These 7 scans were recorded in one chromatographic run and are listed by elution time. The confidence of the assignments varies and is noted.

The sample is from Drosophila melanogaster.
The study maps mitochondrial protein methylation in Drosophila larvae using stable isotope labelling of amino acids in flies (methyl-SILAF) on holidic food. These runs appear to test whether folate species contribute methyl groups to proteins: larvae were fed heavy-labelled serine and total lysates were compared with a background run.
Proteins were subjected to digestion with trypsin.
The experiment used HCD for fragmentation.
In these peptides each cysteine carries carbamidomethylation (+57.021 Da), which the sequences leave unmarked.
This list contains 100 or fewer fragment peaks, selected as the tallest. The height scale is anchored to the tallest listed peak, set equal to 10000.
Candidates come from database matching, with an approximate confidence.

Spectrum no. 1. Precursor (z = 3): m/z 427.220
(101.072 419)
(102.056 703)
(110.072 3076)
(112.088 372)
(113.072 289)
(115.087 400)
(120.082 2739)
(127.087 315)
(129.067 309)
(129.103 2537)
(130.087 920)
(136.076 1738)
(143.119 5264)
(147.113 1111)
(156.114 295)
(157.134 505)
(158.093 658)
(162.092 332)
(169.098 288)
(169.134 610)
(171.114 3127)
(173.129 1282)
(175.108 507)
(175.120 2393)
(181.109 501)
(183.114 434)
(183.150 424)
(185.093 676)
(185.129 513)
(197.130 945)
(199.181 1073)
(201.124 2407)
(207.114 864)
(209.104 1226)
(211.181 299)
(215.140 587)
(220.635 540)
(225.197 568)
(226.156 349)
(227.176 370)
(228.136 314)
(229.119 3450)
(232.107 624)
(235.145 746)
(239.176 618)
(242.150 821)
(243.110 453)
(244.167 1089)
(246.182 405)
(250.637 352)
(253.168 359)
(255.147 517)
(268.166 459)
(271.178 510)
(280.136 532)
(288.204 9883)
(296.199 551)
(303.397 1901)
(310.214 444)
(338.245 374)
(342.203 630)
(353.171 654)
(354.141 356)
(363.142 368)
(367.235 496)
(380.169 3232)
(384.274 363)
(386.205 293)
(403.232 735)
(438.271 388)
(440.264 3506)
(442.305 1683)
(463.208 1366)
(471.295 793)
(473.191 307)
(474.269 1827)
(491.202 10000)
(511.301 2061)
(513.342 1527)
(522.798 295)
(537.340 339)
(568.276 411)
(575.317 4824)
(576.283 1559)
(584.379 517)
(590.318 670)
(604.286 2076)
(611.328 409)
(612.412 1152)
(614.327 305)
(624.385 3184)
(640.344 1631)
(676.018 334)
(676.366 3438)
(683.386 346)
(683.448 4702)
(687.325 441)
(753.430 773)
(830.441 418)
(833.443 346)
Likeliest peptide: HAN(-17.03)GQITTADLR
Posterior probability: 35%
Alternatives: HANGQ(-17.03)ITTADLR, 35%; something unlisted, 30%
Neutral mass: 1278.638 Da
Peak identities under the best match:
175.120  y1
288.204  y2
403.232  y3
474.269  y4
575.317  y5
676.366  y6
209.104  b2
363.142  b4
491.202  b5
604.286  b6
353.171  b7++
158.093  y1-NH3
271.178  y2-NH3
386.205  y3-NH3
473.191  b5-H2O
687.325  b7-H2O
181.109  a2
463.208  a5
354.141  int AN(-17.03)GQ
101.072  Imm-Q
110.072  Imm-H
112.088  Imm-R-NH3

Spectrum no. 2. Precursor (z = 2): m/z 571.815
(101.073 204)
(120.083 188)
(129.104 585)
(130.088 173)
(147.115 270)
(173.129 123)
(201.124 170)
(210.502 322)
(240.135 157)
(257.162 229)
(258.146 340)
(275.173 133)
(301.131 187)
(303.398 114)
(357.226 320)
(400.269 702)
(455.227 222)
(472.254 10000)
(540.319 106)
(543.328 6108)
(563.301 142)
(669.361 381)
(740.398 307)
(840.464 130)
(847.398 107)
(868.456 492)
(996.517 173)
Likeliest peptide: (+27.99)-LREIEAQQK
Posterior probability: 30%
Alternatives: something unlisted, 70%
Neutral mass: 1141.615 Da
Peak identities:
147.115  y1
275.173  y2
540.319  b4
669.361  b5
740.398  b6
868.456  b7
996.517  b8
129.104  y1-H2O
130.088  y1-NH3
257.162  y2-H2O
258.146  y2-NH3
840.464  a7
563.301  parent-NH3++
101.073  Imm-Q

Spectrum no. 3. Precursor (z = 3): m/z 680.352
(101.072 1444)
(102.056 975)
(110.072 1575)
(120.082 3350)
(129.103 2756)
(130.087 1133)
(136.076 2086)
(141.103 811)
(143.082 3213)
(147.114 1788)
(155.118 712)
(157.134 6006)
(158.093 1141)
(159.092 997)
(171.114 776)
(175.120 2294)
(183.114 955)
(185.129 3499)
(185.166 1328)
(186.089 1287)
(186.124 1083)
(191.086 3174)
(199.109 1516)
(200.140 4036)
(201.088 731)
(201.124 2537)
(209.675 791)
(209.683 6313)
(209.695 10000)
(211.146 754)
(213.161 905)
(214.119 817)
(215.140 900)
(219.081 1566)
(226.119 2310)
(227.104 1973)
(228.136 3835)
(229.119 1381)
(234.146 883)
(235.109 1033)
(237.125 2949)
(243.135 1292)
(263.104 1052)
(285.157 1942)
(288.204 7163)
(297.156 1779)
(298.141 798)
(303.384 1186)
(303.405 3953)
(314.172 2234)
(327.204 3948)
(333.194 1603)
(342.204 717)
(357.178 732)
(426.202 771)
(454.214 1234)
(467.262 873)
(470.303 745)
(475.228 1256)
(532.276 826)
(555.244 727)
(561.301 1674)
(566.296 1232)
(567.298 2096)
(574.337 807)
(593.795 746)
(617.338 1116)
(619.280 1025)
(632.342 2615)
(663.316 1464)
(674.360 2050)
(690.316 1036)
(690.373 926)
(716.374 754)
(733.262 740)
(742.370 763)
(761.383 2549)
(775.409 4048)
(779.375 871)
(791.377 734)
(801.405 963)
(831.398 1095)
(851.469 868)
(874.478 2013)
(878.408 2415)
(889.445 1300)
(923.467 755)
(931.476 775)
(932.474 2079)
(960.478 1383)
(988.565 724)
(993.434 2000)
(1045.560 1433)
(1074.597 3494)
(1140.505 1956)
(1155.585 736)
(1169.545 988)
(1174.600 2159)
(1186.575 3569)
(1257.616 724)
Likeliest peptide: NLVLDPQAPEAQEAASDIR selected as M+2
Posterior probability: 99%
Alternatives: none close
Matched intensity: 27%
From protein: carboxylesterase (clt, Q9W2F4)
Neutral mass: 2038.034 Da (M+2 peak)
Stretches of unproven order: N1-L2, L4-Q7, P9-E10, A15-D17
Peak identities:
175.120  y1
288.204  y2
561.301  y5
632.342  y6
761.383  y7
889.445  y8
960.478  y9
1186.575  y11
593.795  y11++
1257.616  y12
228.136  b2
327.204  b3
851.469  b8
158.093  y1-NH3
237.125  y4-NH3++
1169.545  y11-NH3
200.140  a2
297.156  int PQA
298.141  int APE
426.202  int QAPE
555.244  int PEAQE
101.072  Imm-Q
102.056  Imm-E

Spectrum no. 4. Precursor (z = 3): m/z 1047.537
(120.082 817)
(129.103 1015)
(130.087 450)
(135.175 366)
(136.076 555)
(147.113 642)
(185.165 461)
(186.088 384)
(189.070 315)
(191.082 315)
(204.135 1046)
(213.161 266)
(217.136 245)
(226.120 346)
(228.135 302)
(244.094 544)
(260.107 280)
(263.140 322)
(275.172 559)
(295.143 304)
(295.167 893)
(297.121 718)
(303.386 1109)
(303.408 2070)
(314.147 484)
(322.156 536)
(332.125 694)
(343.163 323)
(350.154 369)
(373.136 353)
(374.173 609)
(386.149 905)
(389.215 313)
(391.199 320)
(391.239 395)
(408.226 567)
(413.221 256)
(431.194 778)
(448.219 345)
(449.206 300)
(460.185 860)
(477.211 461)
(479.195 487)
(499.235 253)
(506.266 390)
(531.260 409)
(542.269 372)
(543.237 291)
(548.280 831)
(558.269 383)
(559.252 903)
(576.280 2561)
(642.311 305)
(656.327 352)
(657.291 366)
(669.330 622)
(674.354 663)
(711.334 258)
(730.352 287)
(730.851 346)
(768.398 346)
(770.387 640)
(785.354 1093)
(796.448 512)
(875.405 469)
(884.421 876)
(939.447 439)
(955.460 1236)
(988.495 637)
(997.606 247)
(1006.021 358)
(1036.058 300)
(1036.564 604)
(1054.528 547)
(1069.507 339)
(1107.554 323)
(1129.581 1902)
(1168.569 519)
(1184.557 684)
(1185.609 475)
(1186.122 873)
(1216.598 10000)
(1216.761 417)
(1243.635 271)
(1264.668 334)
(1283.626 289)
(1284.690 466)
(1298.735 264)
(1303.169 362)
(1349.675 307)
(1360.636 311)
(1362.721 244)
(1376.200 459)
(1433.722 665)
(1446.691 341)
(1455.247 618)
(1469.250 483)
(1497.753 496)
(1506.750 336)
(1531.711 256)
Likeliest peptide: no reliable match
Neutral mass: 3139.589 Da

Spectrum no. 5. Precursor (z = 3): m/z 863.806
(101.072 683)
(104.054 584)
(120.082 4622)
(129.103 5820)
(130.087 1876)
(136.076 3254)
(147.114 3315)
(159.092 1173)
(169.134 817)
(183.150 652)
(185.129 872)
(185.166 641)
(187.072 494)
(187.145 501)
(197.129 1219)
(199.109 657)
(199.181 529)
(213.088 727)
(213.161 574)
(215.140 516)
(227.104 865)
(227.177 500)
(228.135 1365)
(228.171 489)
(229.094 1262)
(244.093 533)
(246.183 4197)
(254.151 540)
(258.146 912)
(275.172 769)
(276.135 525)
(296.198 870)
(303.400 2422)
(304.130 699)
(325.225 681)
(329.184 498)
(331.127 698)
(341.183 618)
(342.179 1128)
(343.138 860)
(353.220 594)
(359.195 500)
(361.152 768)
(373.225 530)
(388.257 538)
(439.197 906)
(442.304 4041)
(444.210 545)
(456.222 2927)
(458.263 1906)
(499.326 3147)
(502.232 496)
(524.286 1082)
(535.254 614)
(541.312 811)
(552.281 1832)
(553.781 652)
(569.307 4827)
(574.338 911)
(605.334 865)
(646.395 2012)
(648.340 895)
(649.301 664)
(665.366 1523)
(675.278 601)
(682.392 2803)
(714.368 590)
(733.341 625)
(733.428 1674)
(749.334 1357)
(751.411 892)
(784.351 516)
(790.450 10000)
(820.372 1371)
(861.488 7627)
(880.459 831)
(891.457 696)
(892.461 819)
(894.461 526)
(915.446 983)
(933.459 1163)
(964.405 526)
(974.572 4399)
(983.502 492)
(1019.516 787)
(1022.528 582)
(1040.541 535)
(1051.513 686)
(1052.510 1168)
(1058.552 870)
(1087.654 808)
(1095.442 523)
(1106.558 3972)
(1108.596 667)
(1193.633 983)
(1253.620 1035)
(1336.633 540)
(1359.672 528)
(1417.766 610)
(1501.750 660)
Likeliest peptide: INNNIISTSTLGSDALLAGSFGPVVK selected as M+1
Posterior probability: 99%
Alternatives: none close
Matched intensity: 64%
From protein: SD01848p (CPT2, Q8MQY1)
Neutral mass: 2588.396 Da (M+1 peak)
Stretches of unproven order: I1-N2, S7-T10, G12-A15, P23-V24
Peak identities:
147.114  y1
246.183  y2
442.304  y4
499.326  y5
646.395  y6
733.428  y7
790.450  y8
861.488  y9
974.572  y10
1087.654  y11
1417.766  y15
228.135  b2
342.179  b3
456.222  b4
569.307  b5
682.392  b6
1058.552  b10
1501.750  b15
129.103  y1-H2O
130.087  y1-NH3
228.171  y2-H2O
439.197  b4-NH3
552.281  b5-NH3
665.366  b6-NH3
751.411  b7-H2O
1040.541  b10-H2O
541.312  a5
169.134  int PV-CO
185.129  int AL
187.072  int DA
187.145  int TL-CO
197.129  int PV
199.181  int II-CO
215.140  int TL
227.177  int II
229.094  int NN
254.151  int GPV
258.146  int LGS
296.198  int PVV
329.184  int LAGS
331.127  int GSDA
343.138  int NNN
353.220  int GPVV
359.195  int STLG
120.082  Imm-F

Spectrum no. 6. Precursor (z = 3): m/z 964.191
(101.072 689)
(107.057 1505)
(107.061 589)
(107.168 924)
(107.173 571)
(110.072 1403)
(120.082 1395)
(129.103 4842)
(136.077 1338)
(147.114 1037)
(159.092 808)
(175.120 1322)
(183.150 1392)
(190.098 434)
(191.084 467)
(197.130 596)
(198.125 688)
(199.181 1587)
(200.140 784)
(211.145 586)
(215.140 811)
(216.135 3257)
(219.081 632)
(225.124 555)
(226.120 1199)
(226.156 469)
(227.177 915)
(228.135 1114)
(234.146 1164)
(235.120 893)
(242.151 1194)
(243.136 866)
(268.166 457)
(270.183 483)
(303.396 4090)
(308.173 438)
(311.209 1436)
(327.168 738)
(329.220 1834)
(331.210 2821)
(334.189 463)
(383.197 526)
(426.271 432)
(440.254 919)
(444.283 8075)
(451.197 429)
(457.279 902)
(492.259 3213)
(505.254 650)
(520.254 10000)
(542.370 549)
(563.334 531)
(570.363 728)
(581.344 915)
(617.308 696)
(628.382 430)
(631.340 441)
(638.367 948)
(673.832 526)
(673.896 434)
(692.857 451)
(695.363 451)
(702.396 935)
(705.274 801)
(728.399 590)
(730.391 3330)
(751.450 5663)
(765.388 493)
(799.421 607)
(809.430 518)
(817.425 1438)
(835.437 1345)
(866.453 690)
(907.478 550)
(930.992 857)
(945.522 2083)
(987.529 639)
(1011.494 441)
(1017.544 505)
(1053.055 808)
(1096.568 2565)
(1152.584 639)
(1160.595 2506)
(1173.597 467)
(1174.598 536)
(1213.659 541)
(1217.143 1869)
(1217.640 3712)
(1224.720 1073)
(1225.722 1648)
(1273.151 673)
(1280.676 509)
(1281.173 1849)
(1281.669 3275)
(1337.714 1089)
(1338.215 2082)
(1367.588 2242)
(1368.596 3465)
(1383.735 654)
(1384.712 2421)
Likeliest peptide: SKIQLQSMLLMNLESRPVVFEDVGR selected as M+1
Posterior probability: 99%
Alternatives: none close
Matched intensity: 29%
From protein: Mitochondrial-processing peptidase subunit alpha (Mppa, Q7K3W2)
Neutral mass: 2889.551 Da (M+1 peak)
Stretches of unproven order: S1-K2, L10-L13, E14-R16, P17-D22, V23-G24
Peak identities:
175.120  y1
331.210  y3
1017.544  y9
695.363  y12++
930.992  y16++
987.529  y17++
1053.055  y18++
1096.568  y19++
1160.595  y20++
1217.143  y21++
1281.173  y22++
1337.714  y23++
216.135  b2
329.220  b3
457.279  b4
570.363  b5
198.125  b2-H2O
311.209  b3-H2O
440.254  b4-NH3
1213.659  b21-H2O++
542.370  a5
101.072  Imm-Q
120.082  Imm-F
1217.640  y21++ isotope
1281.669  y22++ isotope
1338.215  y23++ isotope

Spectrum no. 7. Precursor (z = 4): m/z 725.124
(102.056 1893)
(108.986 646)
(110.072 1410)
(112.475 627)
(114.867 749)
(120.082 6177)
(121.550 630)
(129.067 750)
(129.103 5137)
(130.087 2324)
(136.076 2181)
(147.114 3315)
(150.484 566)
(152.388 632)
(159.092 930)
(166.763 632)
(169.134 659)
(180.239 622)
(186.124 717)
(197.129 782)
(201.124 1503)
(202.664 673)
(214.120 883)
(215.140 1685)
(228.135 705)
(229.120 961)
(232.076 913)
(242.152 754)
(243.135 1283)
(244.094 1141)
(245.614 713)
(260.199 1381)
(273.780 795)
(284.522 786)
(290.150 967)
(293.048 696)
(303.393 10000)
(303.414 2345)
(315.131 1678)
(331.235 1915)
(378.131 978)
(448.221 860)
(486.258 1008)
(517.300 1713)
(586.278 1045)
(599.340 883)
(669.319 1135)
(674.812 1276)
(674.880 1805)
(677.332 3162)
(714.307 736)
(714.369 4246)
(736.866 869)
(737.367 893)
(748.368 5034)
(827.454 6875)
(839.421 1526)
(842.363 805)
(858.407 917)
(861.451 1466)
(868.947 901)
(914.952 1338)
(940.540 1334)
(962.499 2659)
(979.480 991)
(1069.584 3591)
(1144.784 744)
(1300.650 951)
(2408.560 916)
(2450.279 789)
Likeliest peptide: KLEDIDLIEINEAFAAQTLACADALK plus a sodium ion in place of a proton (+21.982 Da), site not determined
Posterior probability: 90%
Alternatives: none close
From protein: HL08109p (Acaa, Q9VL70)
Neutral mass: 2896.467 Da
Peak identities:
147.114  y1
260.199  y2
331.235  y3
517.300  y5
677.332  y6
748.368  y7
861.451  y8
962.499  y9
858.407  y16++
914.952  y17++
979.480  y18++
486.258  b4
599.340  b5
714.369  b6
827.454  b7
940.540  b8
1069.584  b9
868.947  b15++
129.103  y1-H2O
130.087  y1-NH3
197.129  int TL-H2O
201.124  int DI-CO
215.140  int TL
228.135  int IN
229.120  int DI
232.076  int AC
243.135  int LE
290.150  int AFA
102.056  Imm-E
120.082  Imm-F